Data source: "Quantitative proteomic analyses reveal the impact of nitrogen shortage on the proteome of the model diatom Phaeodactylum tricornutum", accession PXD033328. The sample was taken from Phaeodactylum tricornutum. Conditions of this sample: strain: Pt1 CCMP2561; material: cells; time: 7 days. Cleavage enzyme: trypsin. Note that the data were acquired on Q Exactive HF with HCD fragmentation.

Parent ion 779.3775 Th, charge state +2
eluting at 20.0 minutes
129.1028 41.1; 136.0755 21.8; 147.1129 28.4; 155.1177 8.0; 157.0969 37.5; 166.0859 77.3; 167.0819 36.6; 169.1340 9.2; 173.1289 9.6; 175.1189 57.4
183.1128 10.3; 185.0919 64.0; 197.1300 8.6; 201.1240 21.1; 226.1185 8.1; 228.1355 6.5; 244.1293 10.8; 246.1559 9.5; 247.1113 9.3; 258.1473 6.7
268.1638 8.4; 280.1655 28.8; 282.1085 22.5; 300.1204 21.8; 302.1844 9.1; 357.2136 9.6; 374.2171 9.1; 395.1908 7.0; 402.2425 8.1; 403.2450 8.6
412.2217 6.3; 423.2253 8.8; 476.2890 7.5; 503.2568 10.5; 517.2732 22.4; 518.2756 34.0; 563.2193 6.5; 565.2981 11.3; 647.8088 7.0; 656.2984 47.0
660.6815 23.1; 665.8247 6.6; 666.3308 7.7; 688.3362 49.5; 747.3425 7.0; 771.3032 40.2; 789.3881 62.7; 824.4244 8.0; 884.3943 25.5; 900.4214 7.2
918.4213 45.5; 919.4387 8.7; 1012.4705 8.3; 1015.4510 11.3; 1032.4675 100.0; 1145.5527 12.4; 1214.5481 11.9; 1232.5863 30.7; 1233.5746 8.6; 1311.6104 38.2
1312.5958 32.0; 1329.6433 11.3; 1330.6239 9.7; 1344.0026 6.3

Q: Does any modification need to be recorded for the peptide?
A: No, none to report.

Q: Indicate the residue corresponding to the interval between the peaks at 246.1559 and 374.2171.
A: Observed difference: 128.0612. Matching residue: glutamine (Q). Residue mass: 128.0586.

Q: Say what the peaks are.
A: 175.12 -> y1 +R; 246.16 -> y2 +A; 374.22 -> y3 +Q; 503.26 -> y4 +E; 688.34 -> y6 +GQ; 789.39 -> y7 +T; 395.19 -> y7^2+; 918.42 -> y8 +E; 1032.47 -> y9 +N; 1145.55 -> y10 +I; 1232.59 -> y11 +S; 1329.64 -> y12 +P; 1312.60 -> b12; 900.42 -> y8-H2O; 1015.45 -> y9-NH3; 201.12 -> a2; 282.11 -> int DPS-H2O; 300.12 -> int DPS; 412.22 -> int PSIN

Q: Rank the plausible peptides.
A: LDPSINETGQEQAR
How sure: 99%